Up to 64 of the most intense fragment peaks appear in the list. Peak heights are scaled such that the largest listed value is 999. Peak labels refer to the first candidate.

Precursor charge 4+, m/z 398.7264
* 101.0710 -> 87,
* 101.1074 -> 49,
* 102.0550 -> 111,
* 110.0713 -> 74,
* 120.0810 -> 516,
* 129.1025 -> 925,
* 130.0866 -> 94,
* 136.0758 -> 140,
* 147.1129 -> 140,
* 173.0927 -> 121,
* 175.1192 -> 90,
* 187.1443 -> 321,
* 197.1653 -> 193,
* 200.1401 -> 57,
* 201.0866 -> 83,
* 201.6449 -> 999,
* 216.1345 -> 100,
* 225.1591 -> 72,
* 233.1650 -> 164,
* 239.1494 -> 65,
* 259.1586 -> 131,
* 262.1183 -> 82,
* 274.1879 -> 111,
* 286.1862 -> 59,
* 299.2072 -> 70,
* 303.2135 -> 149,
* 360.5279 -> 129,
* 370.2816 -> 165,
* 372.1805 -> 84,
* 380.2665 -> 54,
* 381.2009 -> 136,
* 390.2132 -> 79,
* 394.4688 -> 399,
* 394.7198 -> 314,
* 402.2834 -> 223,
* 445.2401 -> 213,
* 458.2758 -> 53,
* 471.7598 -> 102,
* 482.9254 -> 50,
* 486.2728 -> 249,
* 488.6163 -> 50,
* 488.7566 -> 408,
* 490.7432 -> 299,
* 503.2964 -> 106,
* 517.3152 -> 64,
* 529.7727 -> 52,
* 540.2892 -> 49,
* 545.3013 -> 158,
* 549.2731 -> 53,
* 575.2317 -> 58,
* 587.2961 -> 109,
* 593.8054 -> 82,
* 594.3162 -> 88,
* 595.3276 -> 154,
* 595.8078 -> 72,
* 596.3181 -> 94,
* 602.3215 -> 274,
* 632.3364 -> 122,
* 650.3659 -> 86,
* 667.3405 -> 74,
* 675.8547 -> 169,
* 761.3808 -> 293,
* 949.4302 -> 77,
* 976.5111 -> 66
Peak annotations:
  147.1129 y1 +K
  303.2135 y2 +R
  402.2834 y3 +V
  201.6449 y3++
  517.3152 y4 +D
  259.1586 y4++
  632.3364 y5 +D
  761.3808 y6 +E
  445.2401 y7++ +K
  976.5111 y8 +S
  488.7566 y8++
  545.3013 y9++ +L
  602.3215 y10++ +N
  675.8547 y11++ +F
  503.2964 b4
  595.8078 b10++
  129.1025 y1-H2O
  130.0866 y1-NH3
  286.1862 y2-NH3
  593.8054 y10-NH3++
  667.3405 y11-NH3++
  225.1591 b2-NH3
  486.2728 b4-NH3
  587.2961 b10-NH3++
  101.1074 a1
  394.4688 precursor-NH3++++
  216.1345 internal SK
  262.1183 internal FN
  102.0550 imm E
  120.0810 imm F
  394.7198 precursor-NH3++++ iso1
Match: KLFNLSKEDDVRK
Estimated confidence: confident
Not ruled out: none close
Modified residues: none
Formula: C70H118N20O22
Monoisotopic mass: 1590.8730 Da
Precursor mass error: +2.2 ppm
Share of listed intensity explained: 66%
Backbone bonds with an ion: 11 of 12
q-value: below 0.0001
Order not shown by the fragments: K1-L2

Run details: Sample details: material: tempeh; extract: SDS lysate, S-Trap tryptic peptides. For digestion, trypsin was used. Instrument: Orbitrap Exploris 480 (fragmentation by HCD).